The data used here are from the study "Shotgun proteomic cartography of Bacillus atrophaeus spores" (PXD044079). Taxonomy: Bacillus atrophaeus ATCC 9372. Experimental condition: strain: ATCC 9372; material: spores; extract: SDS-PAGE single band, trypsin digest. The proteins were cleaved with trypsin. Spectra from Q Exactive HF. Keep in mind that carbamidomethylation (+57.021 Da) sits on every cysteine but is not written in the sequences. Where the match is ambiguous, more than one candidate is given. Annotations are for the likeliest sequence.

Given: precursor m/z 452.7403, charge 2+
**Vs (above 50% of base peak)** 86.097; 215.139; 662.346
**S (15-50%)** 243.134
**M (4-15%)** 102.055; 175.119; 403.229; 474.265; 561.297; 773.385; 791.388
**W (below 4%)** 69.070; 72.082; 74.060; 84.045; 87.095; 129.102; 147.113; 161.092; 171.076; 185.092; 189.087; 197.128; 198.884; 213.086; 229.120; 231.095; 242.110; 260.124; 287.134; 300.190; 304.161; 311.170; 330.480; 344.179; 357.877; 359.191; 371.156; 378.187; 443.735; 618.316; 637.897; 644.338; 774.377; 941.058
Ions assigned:
175.119	y1
304.161	y2
403.229	y3
474.265	y4
561.297	y5
662.346	y6
791.388	y7
243.134	b2
344.179	b3
287.134	y2-NH3
644.338	y6-H2O
773.385	y7-H2O
215.139	a2
443.735	p-H2O 2+
161.092	internal TS-CO
171.076	internal TS-H2O
189.087	internal TS
213.086	internal ET-H2O
229.120	internal VE
231.095	internal ET
260.124	internal TSA
359.191	internal TSAV
72.082	imm. V
74.060	imm. T
84.045	imm. E-H2O
86.097	imm. L/I
102.055	imm. E
Likeliest peptide: IETSAVER
Probability correct: 0.99
Share of listed intensity explained: 92%; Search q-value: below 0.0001; Observed mass: 903.466 Da